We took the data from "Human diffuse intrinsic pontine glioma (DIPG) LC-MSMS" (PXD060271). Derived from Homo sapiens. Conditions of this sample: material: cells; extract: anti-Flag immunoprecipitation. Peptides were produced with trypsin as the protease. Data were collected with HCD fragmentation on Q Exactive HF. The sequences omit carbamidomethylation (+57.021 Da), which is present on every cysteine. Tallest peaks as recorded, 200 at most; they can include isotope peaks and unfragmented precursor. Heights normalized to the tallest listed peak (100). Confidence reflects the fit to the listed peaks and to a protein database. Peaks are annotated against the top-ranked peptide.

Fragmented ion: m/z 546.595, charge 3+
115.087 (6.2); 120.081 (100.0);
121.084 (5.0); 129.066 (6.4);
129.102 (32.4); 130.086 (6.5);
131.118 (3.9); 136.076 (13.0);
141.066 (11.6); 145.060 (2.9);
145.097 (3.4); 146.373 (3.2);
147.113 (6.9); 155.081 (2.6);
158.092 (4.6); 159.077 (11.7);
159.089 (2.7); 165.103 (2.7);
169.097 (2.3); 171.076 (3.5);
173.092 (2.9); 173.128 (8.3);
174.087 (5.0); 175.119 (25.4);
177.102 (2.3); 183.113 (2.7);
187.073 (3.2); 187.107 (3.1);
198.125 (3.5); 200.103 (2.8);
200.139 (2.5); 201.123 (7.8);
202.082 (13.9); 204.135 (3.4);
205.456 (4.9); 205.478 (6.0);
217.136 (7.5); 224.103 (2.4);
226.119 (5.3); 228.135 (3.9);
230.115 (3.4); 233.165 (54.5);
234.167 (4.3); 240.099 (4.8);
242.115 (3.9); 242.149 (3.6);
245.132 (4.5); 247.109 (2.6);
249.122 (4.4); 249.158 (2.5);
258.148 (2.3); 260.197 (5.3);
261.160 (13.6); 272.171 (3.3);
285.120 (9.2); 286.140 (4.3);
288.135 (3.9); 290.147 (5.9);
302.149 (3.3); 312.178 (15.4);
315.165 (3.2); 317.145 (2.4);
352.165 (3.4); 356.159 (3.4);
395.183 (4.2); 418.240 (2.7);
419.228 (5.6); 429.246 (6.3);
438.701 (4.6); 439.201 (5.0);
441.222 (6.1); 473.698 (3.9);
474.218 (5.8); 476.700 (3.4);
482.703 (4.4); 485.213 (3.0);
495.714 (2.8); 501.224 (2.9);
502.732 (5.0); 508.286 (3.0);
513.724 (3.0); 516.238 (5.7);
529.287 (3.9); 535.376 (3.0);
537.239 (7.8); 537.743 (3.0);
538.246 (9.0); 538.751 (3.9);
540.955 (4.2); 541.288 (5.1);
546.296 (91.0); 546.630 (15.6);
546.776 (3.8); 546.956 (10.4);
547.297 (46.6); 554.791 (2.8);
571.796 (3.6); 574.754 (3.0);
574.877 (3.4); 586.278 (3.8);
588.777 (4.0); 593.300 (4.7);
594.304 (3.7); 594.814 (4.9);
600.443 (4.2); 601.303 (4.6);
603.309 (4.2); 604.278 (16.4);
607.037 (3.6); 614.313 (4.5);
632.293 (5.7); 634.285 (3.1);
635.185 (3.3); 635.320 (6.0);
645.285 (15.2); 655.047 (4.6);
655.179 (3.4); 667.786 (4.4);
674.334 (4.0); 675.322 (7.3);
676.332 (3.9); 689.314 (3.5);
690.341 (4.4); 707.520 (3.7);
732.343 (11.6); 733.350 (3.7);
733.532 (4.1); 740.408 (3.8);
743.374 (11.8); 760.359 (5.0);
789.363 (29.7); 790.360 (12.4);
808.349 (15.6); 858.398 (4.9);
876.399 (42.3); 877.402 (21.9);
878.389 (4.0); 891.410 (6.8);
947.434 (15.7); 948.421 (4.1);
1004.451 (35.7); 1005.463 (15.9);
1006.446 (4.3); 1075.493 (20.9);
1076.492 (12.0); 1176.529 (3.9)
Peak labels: y1 +R = 175.12 | y2 +H = 312.18 | y3 +E = 441.22 | y4 +Y = 604.28 | y5 +A = 675.32 | y6 +G = 732.34 | y7 +G = 789.36 | y7^2 = 395.18 | y8 +S = 876.40 | y8^2 = 438.70 | y9 +A = 947.43 | y9^2 = 474.22 | y10 +G = 1004.45 | y10^2 = 502.73 | y11 +A = 1075.49 | y11^2 = 538.25 | y12 +T = 1176.53 | y12^2 = 588.78 | y13^2 +S = 632.29 | y14^2 +N = 689.31 | b2 +FL = 261.16 | y1-17 = 158.09 | y4-18 = 586.28 | y8-18 = 858.40 | a2 = 233.17 | int. AG = 129.07 | int. AS-18 = 141.07 | int. SG = 145.06 | int. TA-28 = 145.10 | int. TA-18 = 155.08 | int. AS = 159.08 | int. TA = 173.09 | int. NS-28 = 174.09 | int. AGA = 200.10 | int. LN-28 = 200.14 | int. NS = 202.08 | int. LN = 228.14 | int. TAG = 230.12 | int. LNS = 315.17 | int. STAG = 317.15 | immonium F = 120.08 | immonium Y = 136.08 | immonium F+i = 121.08 | a2+i = 234.17 | y8^2+i = 439.20 | y11^2+i = 538.75 | y6+i = 733.35 | y7+i = 790.36 | y8+i = 877.40 | y10+i = 1005.46 | y11+i = 1076.49
ID: FLNSTAGASGGAYEHR [very high, 99%]
Formula: C70H104N22O24 | Theoretical neutral mass: 1636.7594 Da | Explained intensity: 51% | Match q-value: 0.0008 | Protein's organism: Homo sapiens | Cleavage: one end was not made by the enzyme | Order not shown by the fragments: F1-L2